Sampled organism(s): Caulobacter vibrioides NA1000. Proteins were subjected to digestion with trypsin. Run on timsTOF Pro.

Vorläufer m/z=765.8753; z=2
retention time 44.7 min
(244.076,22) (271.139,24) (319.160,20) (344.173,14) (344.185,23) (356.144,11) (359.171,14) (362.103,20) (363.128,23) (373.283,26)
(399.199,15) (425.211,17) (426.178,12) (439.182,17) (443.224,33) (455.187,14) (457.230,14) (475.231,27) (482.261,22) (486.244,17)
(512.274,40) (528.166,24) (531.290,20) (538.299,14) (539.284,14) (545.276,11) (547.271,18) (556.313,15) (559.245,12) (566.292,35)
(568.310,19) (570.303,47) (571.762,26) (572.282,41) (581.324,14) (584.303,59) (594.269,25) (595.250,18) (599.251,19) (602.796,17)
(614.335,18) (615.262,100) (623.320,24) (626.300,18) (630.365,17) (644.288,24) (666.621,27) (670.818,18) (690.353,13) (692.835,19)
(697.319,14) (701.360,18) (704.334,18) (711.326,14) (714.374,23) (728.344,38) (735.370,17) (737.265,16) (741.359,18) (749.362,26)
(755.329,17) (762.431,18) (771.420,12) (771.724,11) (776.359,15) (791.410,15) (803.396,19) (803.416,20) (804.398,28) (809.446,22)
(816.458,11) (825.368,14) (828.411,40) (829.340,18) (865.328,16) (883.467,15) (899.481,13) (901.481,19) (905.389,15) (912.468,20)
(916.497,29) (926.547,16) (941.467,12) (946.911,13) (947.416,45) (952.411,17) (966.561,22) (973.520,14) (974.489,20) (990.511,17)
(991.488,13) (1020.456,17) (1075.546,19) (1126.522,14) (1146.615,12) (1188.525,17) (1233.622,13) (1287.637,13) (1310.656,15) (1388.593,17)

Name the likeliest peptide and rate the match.
NATVGFNVIGTTSSY
Conf.: 0.99
Alternatives: none

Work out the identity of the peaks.
356.144 y3, 425.211 b5-18, 439.182 y4-18, 443.224 b5, 572.282 b6-18, 615.262 y6, 704.334 b7, 728.344 y7, 803.396 b8, 916.497 b9, 941.467 y9, 973.520 b10

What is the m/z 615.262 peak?
Peak m/z 615.262 -> y6: the last 6 residues (GTTSSY), charge 1+.

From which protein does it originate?
TonB-dependent receptor (CCNA_03249, A0A0H3CBW4), residues 752 to 766; it is shared, with other genes numbering 1.